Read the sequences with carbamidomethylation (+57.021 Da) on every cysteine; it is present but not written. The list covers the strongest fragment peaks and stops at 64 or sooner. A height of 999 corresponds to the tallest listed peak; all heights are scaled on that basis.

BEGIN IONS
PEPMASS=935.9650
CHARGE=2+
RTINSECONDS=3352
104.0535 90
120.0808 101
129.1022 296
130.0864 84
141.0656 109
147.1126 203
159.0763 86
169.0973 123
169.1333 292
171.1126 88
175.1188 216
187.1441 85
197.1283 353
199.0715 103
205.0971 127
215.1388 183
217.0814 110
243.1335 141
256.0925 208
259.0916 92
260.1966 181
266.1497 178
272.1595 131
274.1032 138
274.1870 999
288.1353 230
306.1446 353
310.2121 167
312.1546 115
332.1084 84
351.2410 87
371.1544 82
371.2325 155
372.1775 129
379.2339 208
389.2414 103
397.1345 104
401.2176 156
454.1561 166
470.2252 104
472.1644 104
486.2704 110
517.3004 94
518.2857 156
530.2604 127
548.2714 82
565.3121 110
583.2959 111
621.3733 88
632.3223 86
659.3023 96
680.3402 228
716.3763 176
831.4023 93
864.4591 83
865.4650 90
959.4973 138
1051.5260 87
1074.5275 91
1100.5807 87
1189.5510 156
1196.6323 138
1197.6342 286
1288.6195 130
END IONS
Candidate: GTDPVLVDDKDVMPDVR [0.99]
Modifications: none
Formula: C79H131N21O29S
Calculated mass: 1869.9142 Da
Bond coverage: 13 of 16
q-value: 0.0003
Protein's organism: Drosophila melanogaster
Observed mass: 1869.915 Da
Peak assignments: y_1 at 175.1188, y_2 at 274.1870, y_4 at 486.2704, y_6 at 716.3763, y_7 at 831.4023, y_8 at 959.4973, y_9 at 1074.5275, y_10 at 1189.5510, y_11 at 1288.6195, b_2 at 159.0763, b_3 at 274.1032, b_4 at 371.1544, b_5 at 470.2252, b_2-H2O at 141.0656, b_3-H2O at 256.0925, int. PVL at 310.2121, int. DPV at 312.1546, immonium M at 104.0535

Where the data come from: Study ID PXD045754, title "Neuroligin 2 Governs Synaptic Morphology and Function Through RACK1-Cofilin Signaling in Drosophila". The sample was taken from Drosophila melanogaster. Recorded for this sample: extract: affinity pull-down. Protein cleavage by trypsin. Acquisition: HCD on Q Exactive.